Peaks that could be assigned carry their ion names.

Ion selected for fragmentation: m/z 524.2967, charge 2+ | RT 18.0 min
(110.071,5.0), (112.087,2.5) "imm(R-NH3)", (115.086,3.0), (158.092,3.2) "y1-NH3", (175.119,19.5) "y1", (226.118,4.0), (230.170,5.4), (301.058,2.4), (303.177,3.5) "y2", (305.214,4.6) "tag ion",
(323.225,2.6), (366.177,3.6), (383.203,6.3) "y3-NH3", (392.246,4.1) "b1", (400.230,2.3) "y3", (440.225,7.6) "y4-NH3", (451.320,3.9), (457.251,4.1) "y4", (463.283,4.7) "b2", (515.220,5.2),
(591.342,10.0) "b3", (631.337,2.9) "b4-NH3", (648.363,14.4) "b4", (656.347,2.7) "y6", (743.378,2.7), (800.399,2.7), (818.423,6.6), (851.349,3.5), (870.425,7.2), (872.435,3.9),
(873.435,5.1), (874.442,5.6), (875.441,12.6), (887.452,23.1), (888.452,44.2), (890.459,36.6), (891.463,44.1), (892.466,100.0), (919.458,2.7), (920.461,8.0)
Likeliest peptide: [TMTpro]-SAQGPQR
Certainty: 99%
Modifications: a TMTpro tag on the N-terminus; Elemental formula: C37[13C]7H75N13[15N]2O14; Calculated monoisotopic mass: 1046.5793 Da; Bond coverage: 6 of 6; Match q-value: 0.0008; Protein: Protein SPT2 homolog (Spty2d1, Q68FG3); Organism: Mus musculus; Order taken from the database: none

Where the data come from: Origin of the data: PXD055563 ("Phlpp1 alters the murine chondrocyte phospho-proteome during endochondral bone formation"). The sample under study is from Mus musculus. Sample conditions: material: chondrocytes; extract: total protein (unenriched); fraction: 05. The digestion used trypsin. Instrument: Orbitrap Fusion Lumos.